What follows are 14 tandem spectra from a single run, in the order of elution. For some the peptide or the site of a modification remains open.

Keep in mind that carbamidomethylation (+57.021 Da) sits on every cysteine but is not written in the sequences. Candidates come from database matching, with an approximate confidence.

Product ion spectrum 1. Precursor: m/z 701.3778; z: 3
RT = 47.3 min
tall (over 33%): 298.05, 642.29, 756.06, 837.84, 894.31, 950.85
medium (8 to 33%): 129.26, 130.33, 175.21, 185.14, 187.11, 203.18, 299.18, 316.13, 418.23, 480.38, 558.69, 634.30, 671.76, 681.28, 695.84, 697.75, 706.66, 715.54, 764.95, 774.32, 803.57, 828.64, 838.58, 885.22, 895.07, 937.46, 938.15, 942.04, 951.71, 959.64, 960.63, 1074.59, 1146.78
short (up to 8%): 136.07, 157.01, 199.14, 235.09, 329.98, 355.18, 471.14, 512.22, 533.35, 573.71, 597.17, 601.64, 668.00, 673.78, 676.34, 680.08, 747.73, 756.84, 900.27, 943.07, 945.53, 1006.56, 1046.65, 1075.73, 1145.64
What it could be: {"TTLLYVEHAN[Deamidated]GQIKDGTLK": 0.98}
Modified residues: deamidation on N10 | Chemical formula: C93H152N24O31 | Explained intensity: 65%
Peak assignments: y1-H2O+ = 129.26, imm(Y) = 136.07, a2+ = 175.21, b2-H2O+ = 185.14, b2+ = 203.18, b3-H2O+ = 298.05, b3+ = 316.13, y4+ = 418.23, y9++ = 480.38, y5+ = 533.35, y15+++ = 558.69, y11++ = 573.71, y17+++ = 634.30, y12++ = 642.29, y18+++ = 668.00, y13++ = 706.66, y14++ = 756.06, y7+ = 774.32, y15-H2O++ = 828.64, y15++ = 837.84, y16++ = 894.31, y17++ = 950.85, y9+ = 959.64, y9+ 13C = 960.63, y10+ = 1074.59, y10+ 13C = 1075.73, y11+ = 1145.64

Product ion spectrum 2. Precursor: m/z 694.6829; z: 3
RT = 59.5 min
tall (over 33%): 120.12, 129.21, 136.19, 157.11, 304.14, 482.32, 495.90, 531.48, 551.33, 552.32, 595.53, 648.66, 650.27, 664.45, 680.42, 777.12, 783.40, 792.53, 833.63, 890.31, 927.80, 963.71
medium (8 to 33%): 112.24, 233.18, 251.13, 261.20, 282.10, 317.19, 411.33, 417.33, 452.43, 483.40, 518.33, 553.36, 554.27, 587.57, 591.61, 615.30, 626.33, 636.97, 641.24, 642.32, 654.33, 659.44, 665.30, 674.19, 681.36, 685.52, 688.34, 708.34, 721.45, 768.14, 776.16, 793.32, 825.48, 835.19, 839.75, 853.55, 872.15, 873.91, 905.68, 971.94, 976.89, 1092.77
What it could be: {"[Carbamyl]-IFILHADHEQNASTSTVR": 0.85, "none of these": 0.15}
Modified residues: carbamylation on the N-terminus | Chemical formula: C89H140N28O30 | Explained intensity: 37% | Source protein: Citrate synthase (gltA, A0A1S1NWJ6)
Peak assignments: imm(F) = 120.12, a1+ = 129.21, b1+ = 157.11, y5++ = 282.10, b2+ = 304.14, b3+ = 417.33, y9++ = 482.32, b8++ = 495.90, y14+++ = 518.33, y11++ or b10-H2O++ = 615.30, y6+ = 650.27, y7+ = 721.45, y14++ = 777.12, y15++ = 833.63, y8+ = 835.19, b7+ = 853.55, y16++ = 890.31, y17++ = 963.71

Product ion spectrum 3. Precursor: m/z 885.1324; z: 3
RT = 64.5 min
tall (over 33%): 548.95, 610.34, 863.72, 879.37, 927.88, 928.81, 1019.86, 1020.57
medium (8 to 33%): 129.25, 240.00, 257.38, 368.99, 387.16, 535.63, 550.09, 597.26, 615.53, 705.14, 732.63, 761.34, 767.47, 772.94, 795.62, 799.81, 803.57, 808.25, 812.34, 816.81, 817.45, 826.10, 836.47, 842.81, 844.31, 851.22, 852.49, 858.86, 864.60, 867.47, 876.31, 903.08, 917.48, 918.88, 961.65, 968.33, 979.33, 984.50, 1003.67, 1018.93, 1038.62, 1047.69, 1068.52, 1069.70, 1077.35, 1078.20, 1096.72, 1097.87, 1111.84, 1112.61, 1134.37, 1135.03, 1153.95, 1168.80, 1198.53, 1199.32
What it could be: {"EKELDAIPSRGPDAAVTVAGTVGGWR picked at isotope +1": 0.90}
Modified residues: none | Chemical formula: C115H186N34O38 | Explained intensity: 27%
Peak assignments: b5+ = 615.53, b13++ = 705.14, y7+ = 732.63, y8+ = 803.57, b16-H2O++ = 816.81, b17++ = 876.31, y19++ = 927.88, y20++ = 984.50, y10+ = 1003.67, y21++ = 1019.86, y22++ = 1077.35, a10+ = 1111.84, y24++ = 1198.53

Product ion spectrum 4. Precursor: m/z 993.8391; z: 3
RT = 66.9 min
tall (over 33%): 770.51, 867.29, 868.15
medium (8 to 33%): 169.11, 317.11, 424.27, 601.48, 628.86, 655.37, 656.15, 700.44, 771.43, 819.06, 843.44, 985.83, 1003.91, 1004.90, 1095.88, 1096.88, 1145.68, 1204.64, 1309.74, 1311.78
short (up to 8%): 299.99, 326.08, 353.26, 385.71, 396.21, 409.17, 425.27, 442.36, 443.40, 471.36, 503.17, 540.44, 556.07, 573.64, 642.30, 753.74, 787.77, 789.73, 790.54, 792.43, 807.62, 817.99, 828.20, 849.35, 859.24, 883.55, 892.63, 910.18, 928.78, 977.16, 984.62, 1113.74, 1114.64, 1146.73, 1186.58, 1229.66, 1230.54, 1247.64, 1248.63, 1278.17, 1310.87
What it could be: no peptide assigned

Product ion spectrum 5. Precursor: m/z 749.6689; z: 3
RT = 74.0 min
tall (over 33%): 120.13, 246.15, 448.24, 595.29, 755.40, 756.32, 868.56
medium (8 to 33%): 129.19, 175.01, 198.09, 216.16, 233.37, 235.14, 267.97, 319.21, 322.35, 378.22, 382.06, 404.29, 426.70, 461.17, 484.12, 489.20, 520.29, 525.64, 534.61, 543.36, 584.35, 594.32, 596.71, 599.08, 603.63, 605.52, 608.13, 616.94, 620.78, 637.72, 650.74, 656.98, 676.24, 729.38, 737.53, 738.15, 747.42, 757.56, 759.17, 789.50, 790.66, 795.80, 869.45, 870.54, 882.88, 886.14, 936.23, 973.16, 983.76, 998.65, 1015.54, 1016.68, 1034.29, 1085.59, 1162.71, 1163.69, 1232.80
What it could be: {"TNFPHSAN[Deamidated]SQFFICFSDAR": 0.50, "TNFPHSANSQ[Deamidated]FFICFSDAR": 0.20, "none of these": 0.30}
Peak assignments (best match): imm(F) = 120.13, b2-H2O+ = 198.09, b2+ = 216.16, y2+ = 246.15, b7++ or y6++ = 378.22, y4+ = 448.24, b10++ = 543.36, y5+ = 595.29, b11++ = 616.94, y6+ or b7+ = 755.40, y7+ = 868.56, y7+ 13C = 869.45, y8+ = 1015.54, b10+ = 1085.59, y9+ = 1162.71, y9+ 13C = 1163.69

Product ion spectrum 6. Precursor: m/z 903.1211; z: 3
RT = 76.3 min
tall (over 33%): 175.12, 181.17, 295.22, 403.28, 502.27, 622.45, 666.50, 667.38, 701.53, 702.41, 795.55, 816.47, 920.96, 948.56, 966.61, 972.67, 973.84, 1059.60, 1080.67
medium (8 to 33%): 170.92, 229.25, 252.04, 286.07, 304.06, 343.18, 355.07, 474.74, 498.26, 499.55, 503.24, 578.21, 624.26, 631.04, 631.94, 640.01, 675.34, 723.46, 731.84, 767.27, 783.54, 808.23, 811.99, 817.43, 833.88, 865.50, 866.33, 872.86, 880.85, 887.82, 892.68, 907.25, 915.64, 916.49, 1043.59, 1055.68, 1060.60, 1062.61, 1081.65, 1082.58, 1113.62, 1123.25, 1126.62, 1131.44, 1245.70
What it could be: {"[Carbamyl]-QIAMHVAATNPTALDASGVDQAVVER": 0.80, "none of these": 0.20}
Peak assignments: y1+ = 175.12, y3+ = 403.28, y4+ = 502.27, b5+ = 624.26, b12++ = 640.01, b13-H2O++ = 666.50, b13++ = 675.34, y6+ = 701.53, b6+ = 723.46, b14++ = 731.84, y7+ = 816.47, y7+ 13C = 817.43, b8+ = 865.50, y8+ = 915.64, b9-H2O+ or y19-H2O++ = 948.56, b9+ = 966.61, y9+ = 972.67, y9+ 13C = 973.84, y10+ = 1059.60, y10+ 13C = 1060.60, b10-H2O+ = 1062.61, b10+ = 1080.67, b10+ 13C = 1081.65, y11-NH3+ = 1113.62, y12+ = 1245.70

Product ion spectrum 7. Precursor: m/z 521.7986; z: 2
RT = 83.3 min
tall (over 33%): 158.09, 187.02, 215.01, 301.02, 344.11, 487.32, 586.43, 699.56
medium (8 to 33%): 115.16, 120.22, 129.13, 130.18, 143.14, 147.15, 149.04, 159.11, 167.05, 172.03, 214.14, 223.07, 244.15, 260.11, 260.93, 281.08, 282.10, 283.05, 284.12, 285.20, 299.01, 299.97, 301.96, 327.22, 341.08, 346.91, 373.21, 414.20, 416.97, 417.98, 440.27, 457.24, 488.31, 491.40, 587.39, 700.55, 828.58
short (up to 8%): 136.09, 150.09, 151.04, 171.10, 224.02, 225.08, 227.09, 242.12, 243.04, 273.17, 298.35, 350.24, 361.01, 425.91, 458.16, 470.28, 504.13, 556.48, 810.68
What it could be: {"[Carbamyl]-GGGEIVNLLK": 0.90}
Modified residues: carbamylation on the N-terminus | Chemical formula: C45H79N13O15 | Explained intensity: 50% | Source protein: Malate dehydrogenase (mdh, A9W386)
Peak assignments: y1-H2O+ = 129.13, a2+ or y1-NH3+ = 130.18, y1+ = 147.15, b2+ = 158.09, a3+ = 187.02, b3+ = 215.01, y2-H2O+ = 242.12, y2+ = 260.11, b4+ = 344.11, y6++ = 350.24, y3+ = 373.21, b5+ = 457.24, b5+ 13C = 458.16, y4-NH3+ = 470.28, y4+ = 487.32, y4+ 13C = 488.31, y5+ = 586.43, y5+ 13C = 587.39, y6+ = 699.56, y6+ 13C = 700.55, y7-H2O+ = 810.68, y7+ = 828.58

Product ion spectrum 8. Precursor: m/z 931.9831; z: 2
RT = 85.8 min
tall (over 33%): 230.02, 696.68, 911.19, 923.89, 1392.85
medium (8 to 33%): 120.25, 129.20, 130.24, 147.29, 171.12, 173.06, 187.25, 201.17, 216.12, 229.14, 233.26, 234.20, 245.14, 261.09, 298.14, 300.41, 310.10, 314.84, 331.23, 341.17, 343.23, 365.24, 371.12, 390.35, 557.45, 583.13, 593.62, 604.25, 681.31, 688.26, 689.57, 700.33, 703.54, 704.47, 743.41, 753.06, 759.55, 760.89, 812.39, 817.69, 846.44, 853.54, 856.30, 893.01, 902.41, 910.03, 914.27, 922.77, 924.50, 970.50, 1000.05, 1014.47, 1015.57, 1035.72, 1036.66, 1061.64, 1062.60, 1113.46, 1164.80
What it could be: {"[Carbamyl]-EGLEPMKLYAIDEAIK": 0.90}
Modified residues: carbamylation on the N-terminus | Chemical formula: C83H135N19O27S | Explained intensity: 27% | Source protein: Large ribosomal subunit protein uL1 (rplA, A9W8M1)
Peak assignments: y1+ = 147.29, b1+ = 173.06, b2+ = 230.02, y3+ = 331.23, b3+ = 343.23, y6+ = 688.26, y12++ = 696.68, b6+ = 700.33, y7+ = 759.55, y13++ = 760.89, y14++ = 817.69, precursor-NH3++ = 923.89, b8-NH3+ = 924.50, y9+ = 1035.72

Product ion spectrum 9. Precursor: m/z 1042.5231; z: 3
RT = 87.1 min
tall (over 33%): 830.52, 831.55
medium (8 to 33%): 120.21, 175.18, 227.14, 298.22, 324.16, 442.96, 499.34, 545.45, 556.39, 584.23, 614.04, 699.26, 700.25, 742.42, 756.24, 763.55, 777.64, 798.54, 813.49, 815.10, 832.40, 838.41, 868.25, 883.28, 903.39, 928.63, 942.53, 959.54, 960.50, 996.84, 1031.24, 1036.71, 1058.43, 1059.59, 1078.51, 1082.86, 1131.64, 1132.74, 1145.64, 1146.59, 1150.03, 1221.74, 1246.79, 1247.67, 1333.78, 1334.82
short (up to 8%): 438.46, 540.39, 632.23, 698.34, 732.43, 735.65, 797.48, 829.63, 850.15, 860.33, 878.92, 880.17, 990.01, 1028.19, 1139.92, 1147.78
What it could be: {"QPDFLDVGKFPEATFVSTSVEPTSPTTAR picked at isotope +1": 0.90}
Modified residues: none | Chemical formula: C140H214N34O47 | Explained intensity: 38%
Peak assignments: imm(F) = 120.21, y1+ = 175.18, b3-NH3+ = 324.16, y5+ = 545.45, b6-H2O+ = 698.34, b7-H2O+ = 797.48, y8-NH3+ = 813.49, y8+ = 830.52, y8+ 13C = 831.55, y25+++ = 880.17, y9-NH3+ = 942.53, y9+ = 959.54, y9+ 13C = 960.50, y11+ = 1145.64, y12+ = 1246.79, y12+ 13C = 1247.67, y13+ = 1333.78

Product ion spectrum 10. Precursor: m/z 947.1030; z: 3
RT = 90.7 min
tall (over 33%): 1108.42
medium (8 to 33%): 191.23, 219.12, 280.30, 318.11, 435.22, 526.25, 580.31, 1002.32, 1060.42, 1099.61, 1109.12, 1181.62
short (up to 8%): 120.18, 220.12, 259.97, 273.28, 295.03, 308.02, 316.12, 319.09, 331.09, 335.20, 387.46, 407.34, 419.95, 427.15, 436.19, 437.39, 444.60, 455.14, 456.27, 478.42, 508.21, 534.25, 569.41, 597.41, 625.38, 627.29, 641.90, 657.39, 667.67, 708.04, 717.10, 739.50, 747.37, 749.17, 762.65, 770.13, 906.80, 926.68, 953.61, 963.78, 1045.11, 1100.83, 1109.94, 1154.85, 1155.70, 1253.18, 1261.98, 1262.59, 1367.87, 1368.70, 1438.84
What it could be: {"FAVCFPN[Deamidated]GCFAEAGGVSNELMTGFKK": 0.75, "none of these": 0.25}
Peak assignments: a2+ = 191.23, b2+ = 219.12, b3+ = 318.11, b4+ = 478.42, y5+ = 580.31, b5+ = 625.38, y8+ = 953.61, y19++ = 1002.32, y21++ = 1108.42, y22++ = 1181.62, y13+ = 1367.87, y14+ = 1438.84

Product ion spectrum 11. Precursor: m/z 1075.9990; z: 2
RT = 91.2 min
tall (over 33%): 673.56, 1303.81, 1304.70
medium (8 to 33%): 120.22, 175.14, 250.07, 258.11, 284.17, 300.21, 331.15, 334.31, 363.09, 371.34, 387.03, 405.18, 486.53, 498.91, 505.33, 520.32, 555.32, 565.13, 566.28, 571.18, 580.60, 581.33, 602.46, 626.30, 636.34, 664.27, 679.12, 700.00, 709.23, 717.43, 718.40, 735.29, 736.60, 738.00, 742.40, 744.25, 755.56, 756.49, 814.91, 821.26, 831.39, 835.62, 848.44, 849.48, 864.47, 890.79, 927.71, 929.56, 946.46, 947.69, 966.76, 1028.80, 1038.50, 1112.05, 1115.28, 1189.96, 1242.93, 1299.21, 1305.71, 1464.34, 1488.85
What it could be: {"N[Deamidated]SMACVALPTCGLALAESER": 0.90}
Modified residues: deamidation on N1 | Chemical formula: C87H147N25O32S3 | Explained intensity: 25% | Source protein: Sulfite reductase [NADPH] hemoprotein beta-component (cysI, A9W4X6)
Peak assignments: y1+ or a2+ = 175.14, b3+ = 334.31, b4+ = 405.18, y4+ = 520.32, b5+ = 565.13, a6+ = 636.34, b6+ = 664.27, y13++ = 709.23, b7-H2O+ = 717.43, b7+ = 735.29, b8-NH3+ = 831.39, b8+ = 848.44, b8+ 13C = 849.48, b9-H2O+ or y9-H2O+ = 927.71, y12+ = 1303.81

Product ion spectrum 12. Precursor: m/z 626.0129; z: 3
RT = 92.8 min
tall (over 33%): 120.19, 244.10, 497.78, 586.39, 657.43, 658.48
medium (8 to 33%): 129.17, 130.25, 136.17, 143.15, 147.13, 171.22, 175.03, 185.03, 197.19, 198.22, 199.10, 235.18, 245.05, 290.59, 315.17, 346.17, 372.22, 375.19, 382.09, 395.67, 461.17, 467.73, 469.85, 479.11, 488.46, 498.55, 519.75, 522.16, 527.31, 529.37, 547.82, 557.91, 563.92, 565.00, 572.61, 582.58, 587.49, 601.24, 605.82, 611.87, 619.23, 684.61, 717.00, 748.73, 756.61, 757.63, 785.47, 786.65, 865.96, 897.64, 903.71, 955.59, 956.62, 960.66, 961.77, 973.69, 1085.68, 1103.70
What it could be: {"EN[Deamidated]FSKPVIGFVAGLTAPK": 0.95}
Modified residues: deamidation on N2 | Chemical formula: C88H138N20O25 | Explained intensity: 51% | Source protein: Succinate--CoA ligase [ADP-forming] subunit alpha (mtkB, A0A1S1P988)
Peak assignments: imm(F) = 120.19, y1-H2O+ = 129.17, y1+ = 147.13, y2+ = 244.10, y3+ = 315.17, b3-NH3+ = 375.19, b4+ = 479.11, y5+ = 529.37, y6+ = 586.39, y6+ 13C = 587.49, y7+ = 657.43, y7+ 13C = 658.48, y8+ = 756.61, y8+ 13C = 757.63, b7-H2O+ = 785.47, y9+ = 903.71, y10+ = 960.66, y10+ 13C = 961.77, b9+ = 973.69

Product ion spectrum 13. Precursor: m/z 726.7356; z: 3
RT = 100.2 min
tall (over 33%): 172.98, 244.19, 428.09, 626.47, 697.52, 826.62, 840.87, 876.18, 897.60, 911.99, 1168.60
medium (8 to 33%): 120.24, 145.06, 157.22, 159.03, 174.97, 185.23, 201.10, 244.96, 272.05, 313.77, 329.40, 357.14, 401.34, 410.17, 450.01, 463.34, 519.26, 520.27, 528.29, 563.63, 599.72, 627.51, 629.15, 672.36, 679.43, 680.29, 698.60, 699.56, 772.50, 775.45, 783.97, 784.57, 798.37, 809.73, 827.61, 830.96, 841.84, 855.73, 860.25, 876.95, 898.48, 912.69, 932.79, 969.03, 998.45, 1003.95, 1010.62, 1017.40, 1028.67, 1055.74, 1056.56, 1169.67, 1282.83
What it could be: {"[Carbamyl]-EALAAIDRDGLLAEAPQLIR": 0.90}
Modified residues: carbamylation on the N-terminus | Chemical formula: C94H160N28O31 | Explained intensity: 68%
Peak assignments: a1+ or y2++ = 145.06, y1-H2O+ = 157.22, b1+ = 172.98, y1+ = 174.97, b2+ = 244.19, y5++ = 313.77, b3+ = 357.14, y3+ = 401.34, b4+ = 428.09, b10++ = 528.29, y5+ = 626.47, y5+ 13C = 627.51, y6-H2O+ = 679.43, y6+ = 697.52, y14++ = 783.97, y7+ = 826.62, y7+ 13C = 827.61, y15++ = 840.87, y16++ = 876.18, y8+ = 897.60, y8+ 13C = 898.48, y17++ = 911.99, b9+ = 998.45, y19++ = 1003.95, y9+ = 1010.62, b10+ = 1055.74, b10+ 13C = 1056.56, b11+ = 1168.60, b11+ 13C = 1169.67

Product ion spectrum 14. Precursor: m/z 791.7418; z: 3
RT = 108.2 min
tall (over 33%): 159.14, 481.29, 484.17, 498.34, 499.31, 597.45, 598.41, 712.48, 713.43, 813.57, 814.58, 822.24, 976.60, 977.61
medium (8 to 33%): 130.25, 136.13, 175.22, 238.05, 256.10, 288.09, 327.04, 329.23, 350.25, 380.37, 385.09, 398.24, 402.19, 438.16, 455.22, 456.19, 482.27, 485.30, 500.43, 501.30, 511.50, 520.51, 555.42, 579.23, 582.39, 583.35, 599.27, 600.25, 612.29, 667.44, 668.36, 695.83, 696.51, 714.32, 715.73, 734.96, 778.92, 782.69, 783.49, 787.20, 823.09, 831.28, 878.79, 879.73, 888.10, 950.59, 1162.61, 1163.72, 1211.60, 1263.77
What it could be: {"N[Deamidated]GDNVVLPGTAATWYTDVPLLR": 0.80, "NGDN[Deamidated]VVLPGTAATWYTDVPLLR": 0.15}
Source protein: Sulfate adenylyltransferase subunit 1 (cysN, A9W4X1)
Peak assignments (best match): imm(Y) = 136.13, imm(W) = 159.14, y1+ = 175.22, b3+ = 288.09, b4-NH3+ = 385.09, b4+ = 402.19, b5-NH3+ = 484.17, b5-NH3+ 13C = 485.30, y4+ = 498.34, b5+ = 501.30, b11-H2O++ = 511.50, b11++ = 520.51, b6-NH3+ = 583.35, y5+ = 597.45, y5+ 13C = 598.41, b6+ = 600.25, y6+ = 712.48, b7+ = 713.43, b7+ 13C = 714.32, y14++ = 782.69, y7+ = 813.57, y7+ 13C = 814.58, y15++ or b16++ = 831.28, b10-H2O+ = 950.59, y8+ = 976.60, y8+ 13C = 977.61, y9+ = 1162.61, b13+ = 1211.60, y10+ = 1263.77

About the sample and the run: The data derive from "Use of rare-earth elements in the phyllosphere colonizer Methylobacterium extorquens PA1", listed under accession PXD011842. Sample organism: Methylorubrum extorquens PA1. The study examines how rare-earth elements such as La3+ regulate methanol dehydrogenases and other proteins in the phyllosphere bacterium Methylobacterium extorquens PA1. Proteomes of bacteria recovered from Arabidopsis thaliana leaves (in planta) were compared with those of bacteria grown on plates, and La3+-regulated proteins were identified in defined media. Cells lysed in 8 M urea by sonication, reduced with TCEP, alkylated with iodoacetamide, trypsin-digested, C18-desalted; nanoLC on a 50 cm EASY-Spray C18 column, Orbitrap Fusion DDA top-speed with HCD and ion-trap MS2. Conditions of this sample: strain: PA1; material: bacterial cells. The protein sample was treated with trypsin for digestion. Peptides were fragmented with HCD and the spectra were recorded on Orbitrap Fusion. The fragment scans are low resolution (about ±0.5 m/z).